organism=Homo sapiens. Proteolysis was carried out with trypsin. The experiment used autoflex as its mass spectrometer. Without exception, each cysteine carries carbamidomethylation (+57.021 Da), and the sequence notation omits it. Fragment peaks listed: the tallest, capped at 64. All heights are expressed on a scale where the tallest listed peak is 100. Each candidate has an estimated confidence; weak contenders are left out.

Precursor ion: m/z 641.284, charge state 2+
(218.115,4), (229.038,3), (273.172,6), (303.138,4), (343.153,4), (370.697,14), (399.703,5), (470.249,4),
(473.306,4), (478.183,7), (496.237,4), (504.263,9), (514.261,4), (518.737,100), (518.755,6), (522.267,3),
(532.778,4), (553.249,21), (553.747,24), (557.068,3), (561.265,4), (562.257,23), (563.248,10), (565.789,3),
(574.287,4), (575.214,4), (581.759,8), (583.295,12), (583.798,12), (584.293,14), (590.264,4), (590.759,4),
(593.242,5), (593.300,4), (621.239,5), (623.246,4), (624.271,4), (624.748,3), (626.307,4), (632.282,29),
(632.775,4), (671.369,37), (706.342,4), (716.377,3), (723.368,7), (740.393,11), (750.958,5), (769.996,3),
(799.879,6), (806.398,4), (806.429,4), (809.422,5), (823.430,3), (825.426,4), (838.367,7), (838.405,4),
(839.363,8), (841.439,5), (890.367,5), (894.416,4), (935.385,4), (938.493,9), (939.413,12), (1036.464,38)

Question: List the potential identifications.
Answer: TGSPTS(+79.97)PLNAEK, probability 99%

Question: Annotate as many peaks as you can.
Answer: 671.369 -> y6, 838.367 -> y7, 939.413 -> y8, 1036.464 -> y9, 518.737 -> y9 2+, 562.257 -> y10 2+, 590.759 -> y11 2+, 935.385 -> b9, 740.393 -> y7-H3PO4, 370.697 -> y7-H3PO4 2+, 841.439 -> y8-H3PO4, 938.493 -> y9-H3PO4, 553.249 -> y10-H2O 2+, 581.759 -> y11-H2O 2+, 723.368 -> b8-H3PO4, 218.115 -> a3, 632.282 -> precursor-H2O 2+, 632.775 -> precursor-NH3 2+, 553.747 -> y10-H2O 2+ isotope